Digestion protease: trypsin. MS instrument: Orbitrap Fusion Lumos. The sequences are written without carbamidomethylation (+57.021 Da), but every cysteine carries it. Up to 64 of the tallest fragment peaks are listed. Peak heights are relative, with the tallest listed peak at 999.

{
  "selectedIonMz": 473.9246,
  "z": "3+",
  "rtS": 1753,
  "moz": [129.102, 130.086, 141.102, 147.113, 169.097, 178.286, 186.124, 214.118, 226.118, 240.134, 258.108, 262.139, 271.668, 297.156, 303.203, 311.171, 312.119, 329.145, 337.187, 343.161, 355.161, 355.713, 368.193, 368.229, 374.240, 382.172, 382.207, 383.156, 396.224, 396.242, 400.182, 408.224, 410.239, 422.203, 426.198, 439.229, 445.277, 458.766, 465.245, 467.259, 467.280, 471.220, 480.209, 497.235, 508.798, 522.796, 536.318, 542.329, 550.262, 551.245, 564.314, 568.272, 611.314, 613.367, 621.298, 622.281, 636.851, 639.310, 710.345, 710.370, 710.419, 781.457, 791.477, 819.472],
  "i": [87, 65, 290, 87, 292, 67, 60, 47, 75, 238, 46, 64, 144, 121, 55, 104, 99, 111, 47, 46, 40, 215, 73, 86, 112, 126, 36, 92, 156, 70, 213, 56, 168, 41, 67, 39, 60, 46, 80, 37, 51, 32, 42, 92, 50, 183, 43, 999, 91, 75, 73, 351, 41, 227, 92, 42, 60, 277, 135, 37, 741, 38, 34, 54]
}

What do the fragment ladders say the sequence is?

The precursor ion (m/z 473.9246, charge 3+) has a neutral mass of 1418.752 Da.

y-ion ladder, read starting at the C-terminus, from H2O plus a proton (19.018):
y1 147.113: +128.095 = K
y? 303.203: +156.090 = possibly R, or G + V
y? 374.240: +71.037 = A
y? 445.277: +71.037 = A
y? 542.329: +97.052 = P
y? 613.367: +71.038 = A
y? 710.419: +97.052 = P
y? 781.457: +71.038 = A
From the final y ion to the full peptide (MH+): 638.30 = an open gap

b-ion ladder, read starting at the N-terminus, from a single proton (1.007):
b2 258.108: +257.101 = possibly A + W, or C(+57.02) + P, or E + Q
b3 329.145: +71.037 = A
b4 400.182: +71.037 = A
b5 497.235: +97.053 = P
b6 568.272: +71.037 = A
b7 639.310: +71.038 = A
b8 710.345: +71.035 = A

Together the steps give {257.101}AAPAAAPAPAA{156.090}K, with each open stretch written as its mass.

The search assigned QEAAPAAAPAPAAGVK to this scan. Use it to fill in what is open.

QE weighs 257.101, for the gap of 257.101.
GV weighs 156.090, for the gap of 156.090.
Total: 1418.752 Da calculated, 1418.752 Da from the precursor.

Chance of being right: 0.99
Identified fragments:
y1-H2O	129.102
y1-NH3	130.086
AP-CO internal	141.102
y1	147.113
AP internal	169.097
AAA internal	214.118
AAP internal	240.134
b2	258.108
y6 2+	271.668
PAAG internal	297.156
y3	303.203
AAPA internal	311.171
b3-NH3	312.119
b3	329.145
APAP internal	337.187
y8 2+	355.713
y4	374.240
b4-H2O	382.172
b4-NH3	383.156
PAAGV internal	396.224
b4	400.182
PAAAP internal	408.224
y5	445.277
PAPAAG internal	465.245
b5-NH3	480.209
b5	497.235
y6	542.329
b6-H2O	550.262
b6-NH3	551.245
b6	568.272
a7	611.314
y7	613.367
b7-H2O	621.298
b7-NH3	622.281
b7	639.310
b8	710.345
y8	710.419
y9	781.457